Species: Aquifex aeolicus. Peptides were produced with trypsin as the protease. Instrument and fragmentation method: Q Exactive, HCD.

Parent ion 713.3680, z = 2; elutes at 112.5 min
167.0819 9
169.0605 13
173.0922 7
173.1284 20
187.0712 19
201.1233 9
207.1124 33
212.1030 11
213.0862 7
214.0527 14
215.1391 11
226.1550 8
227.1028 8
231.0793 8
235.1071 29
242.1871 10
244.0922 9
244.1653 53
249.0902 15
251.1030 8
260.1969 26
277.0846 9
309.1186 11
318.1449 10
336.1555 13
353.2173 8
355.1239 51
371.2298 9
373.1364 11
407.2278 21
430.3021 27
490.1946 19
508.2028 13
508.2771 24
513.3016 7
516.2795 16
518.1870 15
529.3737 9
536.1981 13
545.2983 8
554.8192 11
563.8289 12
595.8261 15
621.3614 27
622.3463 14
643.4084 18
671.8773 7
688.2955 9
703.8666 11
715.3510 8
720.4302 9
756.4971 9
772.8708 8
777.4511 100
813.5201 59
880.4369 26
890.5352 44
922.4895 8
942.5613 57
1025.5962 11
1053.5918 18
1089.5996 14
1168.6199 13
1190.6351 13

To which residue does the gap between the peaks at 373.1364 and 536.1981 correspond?
The peaks are 163.0617 apart, matching tyrosine (Y) with residue mass 163.0633.

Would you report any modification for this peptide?
No.

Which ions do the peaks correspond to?
- y2, 244.1653
- y3, 407.2278
- y4, 508.2771
- y5, 621.3614
- y6, 720.4302
- y7, 777.4511
- y8, 890.5352
- y9, 1053.5918
- y10, 1168.6199
- b2, 187.0712
- b4, 373.1364
- b5, 536.1981
- y2-H2O, 226.1550
- b2-H2O, 169.0605
- b4-H2O, 355.1239
- b5-H2O, 518.1870
- b7-H2O, 688.2955
- a5, 508.2028
- int(GAD), 244.0922
- int(GVIT), 371.2298

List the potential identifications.
EGADYIGVITYPK
P(correct): 0.99
Lower-ranked matches: nothing close
Another precursor seems to contribute: YATM(ox)EGLNVGLIK (2+), giving b2 235.1071, y2 260.1969, b3 336.1555, y4 430.3021, y5 529.3737, y7 756.4971, y8 813.5201, y9 942.5613, y10 1089.5996